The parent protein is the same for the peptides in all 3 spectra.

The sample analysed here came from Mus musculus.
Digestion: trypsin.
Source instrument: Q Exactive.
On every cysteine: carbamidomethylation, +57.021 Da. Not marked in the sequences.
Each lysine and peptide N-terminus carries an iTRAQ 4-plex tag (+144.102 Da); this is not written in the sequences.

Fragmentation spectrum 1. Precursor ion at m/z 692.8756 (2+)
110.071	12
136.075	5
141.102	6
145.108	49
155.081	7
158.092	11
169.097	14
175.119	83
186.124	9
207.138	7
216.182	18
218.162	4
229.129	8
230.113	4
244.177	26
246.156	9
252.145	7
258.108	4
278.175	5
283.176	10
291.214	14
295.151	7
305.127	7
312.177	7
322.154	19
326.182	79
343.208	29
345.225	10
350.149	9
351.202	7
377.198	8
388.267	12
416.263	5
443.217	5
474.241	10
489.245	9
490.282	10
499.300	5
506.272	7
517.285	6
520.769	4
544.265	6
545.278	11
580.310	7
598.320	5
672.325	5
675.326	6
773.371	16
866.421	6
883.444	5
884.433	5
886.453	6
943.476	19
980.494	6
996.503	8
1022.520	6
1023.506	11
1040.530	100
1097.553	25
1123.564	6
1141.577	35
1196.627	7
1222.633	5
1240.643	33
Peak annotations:
- 175.12: y1 +R
- 312.18: y2 +H
- 443.22: y3 +M
- 544.27: y4 +T
- 672.33: y5 +Q
- 773.37: y6 +T
- 886.45: y7 +L
- 943.48: y8 +G
- 1040.53: y9 +P
- 520.77: y9^2
- 1141.58: y10 +T
- 244.18: b1 +V
- 345.23: b2 +T
- 499.30: b4 +PG
- 158.09: y1-NH3
- 295.15: y2-NH3
- 1022.52: y9-H2O
- 1023.51: y9-NH3
- 1123.56: y10-H2O
- 216.18: a1
- 155.08: int. PG
- 230.11: int. TQ
- 598.32: int. PGLTQT
- 110.07: immonium H
- 145.11: intact tag
Top hit: VTPGLTQTMHR, 99%

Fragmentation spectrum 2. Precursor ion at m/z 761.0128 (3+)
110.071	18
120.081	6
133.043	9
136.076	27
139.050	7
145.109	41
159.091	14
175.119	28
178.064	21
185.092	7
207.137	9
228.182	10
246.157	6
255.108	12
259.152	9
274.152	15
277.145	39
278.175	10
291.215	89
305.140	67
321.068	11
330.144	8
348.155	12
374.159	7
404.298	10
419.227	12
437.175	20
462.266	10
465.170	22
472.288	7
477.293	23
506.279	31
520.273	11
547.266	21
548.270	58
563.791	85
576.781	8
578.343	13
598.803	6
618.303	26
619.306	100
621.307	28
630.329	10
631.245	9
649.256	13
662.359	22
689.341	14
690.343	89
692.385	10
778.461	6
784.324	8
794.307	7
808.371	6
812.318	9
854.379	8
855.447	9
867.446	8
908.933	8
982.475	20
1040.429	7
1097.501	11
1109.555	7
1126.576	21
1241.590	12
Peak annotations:
- 291.22: y1 +K
- 477.29: y2 +W
- 578.34: y3 +T
- 692.39: y4 +N
- 855.45: y5 +Y
- 506.28: y6^2 +R
- 1126.58: y7 +D
- 563.79: y7^2
- 621.31: y8^2 +N(deam)
- 908.93: y13^2
- 305.14: b1 +C
- 465.17: b2 +C
- 649.26: b4 +PS
- 812.32: b5 +Y
- 1040.43: b7 +LD
- 419.23: y5-H2O^2
- 1109.56: y7-NH3
- 808.37: y11-NH3^2
- 631.25: b4-H2O
- 794.31: b5-H2O
- 277.15: a1
- 437.18: a2
- 784.32: a5
- 185.09: int. PS
- 330.14: int. PSY-H2O
- 348.16: int. PSY
- 133.04: immonium C(cam)
- 136.08: immonium Y
- 159.09: immonium W
- 145.11: intact tag
Top hit: CCPSYLDN(deam)DRYNTWK, 99%

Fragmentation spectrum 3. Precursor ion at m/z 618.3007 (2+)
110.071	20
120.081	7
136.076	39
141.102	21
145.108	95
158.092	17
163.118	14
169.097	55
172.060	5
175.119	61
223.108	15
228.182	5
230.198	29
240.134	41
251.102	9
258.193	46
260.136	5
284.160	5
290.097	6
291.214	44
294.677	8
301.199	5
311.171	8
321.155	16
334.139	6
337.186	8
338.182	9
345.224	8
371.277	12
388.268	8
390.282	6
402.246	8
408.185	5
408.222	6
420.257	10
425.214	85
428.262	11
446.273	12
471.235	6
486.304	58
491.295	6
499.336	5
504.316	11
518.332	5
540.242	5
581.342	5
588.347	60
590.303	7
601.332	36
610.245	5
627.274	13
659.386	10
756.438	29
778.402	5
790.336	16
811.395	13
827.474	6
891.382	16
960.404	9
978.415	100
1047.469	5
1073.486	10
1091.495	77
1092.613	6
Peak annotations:
- 175.12: y1 +R
- 338.18: y2 +Y
- 425.21: y3 +S
- 540.24: y4 +D
- 627.27: y5 +S
- 790.34: y6 +Y
- 891.38: y7 +T
- 978.42: y8 +S
- 258.19: b1 +I
- 345.22: b2 +S
- 446.27: b3 +T
- 811.40: b6 +YSD
- 158.09: y1-NH3
- 321.16: y2-NH3
- 408.19: y3-NH3
- 610.25: y5-NH3
- 960.40: y8-H2O
- 428.26: b3-H2O
- 230.20: a1
- 290.10: int. SDS
- 136.08: immonium Y
- 145.11: intact tag
Top hit: ISTYSDSYR, 99%

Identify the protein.
Sperm microtubule inner protein 6 (SPMIP6, Q2MH31).

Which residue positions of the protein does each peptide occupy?
ISTYSDSYR (12-20), VTPGLTQTMHR (43-53), CCPSYLDNDRYNTWK (97-111).

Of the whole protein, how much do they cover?
13%, that is 35 of 260 residues.